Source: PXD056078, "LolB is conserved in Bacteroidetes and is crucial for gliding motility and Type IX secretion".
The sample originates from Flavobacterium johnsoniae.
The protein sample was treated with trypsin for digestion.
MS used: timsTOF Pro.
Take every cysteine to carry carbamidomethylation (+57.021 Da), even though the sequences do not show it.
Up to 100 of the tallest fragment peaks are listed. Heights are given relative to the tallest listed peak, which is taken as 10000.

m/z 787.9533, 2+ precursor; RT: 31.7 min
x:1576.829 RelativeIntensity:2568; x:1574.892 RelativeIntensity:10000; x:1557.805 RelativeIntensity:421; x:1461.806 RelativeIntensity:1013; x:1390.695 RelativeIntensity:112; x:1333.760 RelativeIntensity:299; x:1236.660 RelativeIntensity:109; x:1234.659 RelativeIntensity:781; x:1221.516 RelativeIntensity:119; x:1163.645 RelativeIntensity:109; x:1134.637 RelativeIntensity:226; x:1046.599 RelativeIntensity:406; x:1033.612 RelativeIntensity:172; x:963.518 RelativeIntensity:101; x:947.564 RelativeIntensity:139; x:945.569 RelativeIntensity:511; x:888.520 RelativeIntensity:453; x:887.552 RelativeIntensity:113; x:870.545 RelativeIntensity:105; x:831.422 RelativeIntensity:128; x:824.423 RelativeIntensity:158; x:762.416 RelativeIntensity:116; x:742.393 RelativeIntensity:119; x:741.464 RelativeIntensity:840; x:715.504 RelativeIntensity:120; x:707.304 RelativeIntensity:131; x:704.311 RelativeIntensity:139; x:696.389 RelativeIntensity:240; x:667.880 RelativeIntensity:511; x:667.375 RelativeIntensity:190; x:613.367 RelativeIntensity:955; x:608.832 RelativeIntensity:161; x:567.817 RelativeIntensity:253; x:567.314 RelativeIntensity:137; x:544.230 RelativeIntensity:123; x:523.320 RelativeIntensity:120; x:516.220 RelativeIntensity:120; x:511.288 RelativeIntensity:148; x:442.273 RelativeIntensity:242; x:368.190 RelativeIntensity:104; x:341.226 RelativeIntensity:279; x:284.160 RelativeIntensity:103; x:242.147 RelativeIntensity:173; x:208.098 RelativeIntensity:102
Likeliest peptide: IQVTSTGFKPIVQ[+0.9840]R [probable, 95%]
Mods: deamidation on Q13
Formula: C71H119N19O21
Precursor mass error: +5.9 ppm
Matched intensity: 69%
Protein: TonB-dependent receptor, plug (Fjoh_0928, A5FLE9)
Location: 66-79
Taxon: Flavobacterium johnsoniae
Precursor neutral mass: 1573.892 Da
Annotated peaks:
mz,ion
613.367,y5
741.464,y6
888.520,y7
945.569,y8
1046.599,y9
567.314,y10²⁺
1234.659,y11
1333.760,y12
667.375,y12²⁺
1461.806,y13
242.147,b2
442.273,b4
608.832,y11-H2O²⁺
511.288,b5-H2O
1574.892,parent